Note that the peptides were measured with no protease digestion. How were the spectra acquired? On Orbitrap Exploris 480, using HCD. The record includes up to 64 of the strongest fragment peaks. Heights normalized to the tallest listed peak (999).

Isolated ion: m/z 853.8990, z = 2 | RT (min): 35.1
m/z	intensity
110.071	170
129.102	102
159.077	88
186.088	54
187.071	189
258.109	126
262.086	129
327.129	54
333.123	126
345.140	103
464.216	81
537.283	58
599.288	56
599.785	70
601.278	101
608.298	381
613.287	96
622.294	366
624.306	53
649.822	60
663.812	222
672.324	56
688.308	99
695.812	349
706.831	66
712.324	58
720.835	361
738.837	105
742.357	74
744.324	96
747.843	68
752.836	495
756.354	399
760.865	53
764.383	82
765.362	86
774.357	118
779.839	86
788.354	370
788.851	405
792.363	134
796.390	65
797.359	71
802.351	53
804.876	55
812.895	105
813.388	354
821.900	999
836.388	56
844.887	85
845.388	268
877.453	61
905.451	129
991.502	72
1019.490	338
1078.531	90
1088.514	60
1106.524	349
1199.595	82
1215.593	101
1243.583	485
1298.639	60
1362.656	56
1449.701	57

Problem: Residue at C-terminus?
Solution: That is leucine or isoleucine (L/I).

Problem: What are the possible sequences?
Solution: DAASYQRLNSHM(+15.99)NAL
Conf.: almost certain, 99%
Other candidates: none

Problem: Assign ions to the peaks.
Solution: 110.07 is immonium H, 159.08 is a2, 186.09 is int. NA, 187.07 is b2, 258.11 is b3, 262.09 is int. M(+15.99)N, 327.13 is b4-18, 333.12 is int. M(+15.99)NA, 345.14 is b4, 464.22 is y4, 601.28 is y5, 613.29 is b11-18^2+, 622.29 is b11^2+, 624.31 is y6-64, 688.31 is y6, 695.81 is b12^2+, 744.32 is b13-17^2+, 752.84 is b13^2+, 760.87 is y13^2+, 764.38 is y14-64^2+, 774.36 is b7-18, 779.84 is b14-17^2+, 788.35 is b14^2+, 788.85 is b14^2+ iso1, 792.36 is b7, 796.39 is y14^2+, 802.35 is y7, 821.90 is precursor-64^2+, 844.89 is precursor-18^2+, 845.39 is precursor-17^2+, 877.45 is a8, 905.45 is b8, 991.50 is a9, 1019.49 is b9, 1078.53 is a10, 1088.51 is b10-18, 1106.52 is b10, 1199.60 is y10, 1215.59 is a11, 1243.58 is b11, 1362.66 is y11, 1449.70 is y12

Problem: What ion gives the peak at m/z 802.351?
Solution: m/z 802.351 is y7: the last 7 residues (NSHMNAL), charge 1+.

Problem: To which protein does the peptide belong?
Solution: Glucose-6-phosphate 1-dehydrogenase (G6PD, P11413, Homo sapiens), residues 114 to 128.

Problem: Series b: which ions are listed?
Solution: b2, b3, b4, b7, b8, b9, b10, b11, b12, b13 and b14.